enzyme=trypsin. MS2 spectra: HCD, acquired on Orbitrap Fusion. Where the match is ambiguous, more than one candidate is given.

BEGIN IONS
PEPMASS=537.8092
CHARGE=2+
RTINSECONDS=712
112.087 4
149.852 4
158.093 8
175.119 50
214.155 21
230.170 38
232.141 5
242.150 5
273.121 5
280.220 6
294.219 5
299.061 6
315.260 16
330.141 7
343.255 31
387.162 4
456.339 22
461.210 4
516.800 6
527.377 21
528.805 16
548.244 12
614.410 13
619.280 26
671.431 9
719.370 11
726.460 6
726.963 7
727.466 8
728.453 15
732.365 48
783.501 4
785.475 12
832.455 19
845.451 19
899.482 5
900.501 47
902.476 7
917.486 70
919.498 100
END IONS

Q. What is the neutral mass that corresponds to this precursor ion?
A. Subtract 1.00728 from the m/z and multiply the result by 2: 1073.604 Da.

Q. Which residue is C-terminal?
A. Arginine (R)

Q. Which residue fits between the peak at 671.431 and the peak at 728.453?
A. The residue matching the gap of 57.022 is glycine (G), residue mass 57.021.

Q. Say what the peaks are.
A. imm. R-NH3 = 112.087 | y1-NH3 = 158.093 | y1 = 175.119 | intact tag = 230.170 | y2-NH3 = 273.121 | a1 = 315.260 | y3-NH3 = 330.141 | b1 = 343.255 | y4-NH3 = 387.162 | b2 = 456.339 | y5 = 461.210 | b3 = 527.377 | prec-H2O^2+ = 528.805 | y6 = 548.244 | b4 = 614.410 | y7 = 619.280 | b5 = 671.431 | b6 = 728.453 | y8 = 732.365 | b7 = 785.475 | b8 = 900.501

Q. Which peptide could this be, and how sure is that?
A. (tmt)-LLASGGGDR
P(correct): 0.99
Other possibilities: none close

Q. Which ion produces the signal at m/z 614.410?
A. m/z 614.410, ion b4, the first 4 residues (LLAS), charge 1+.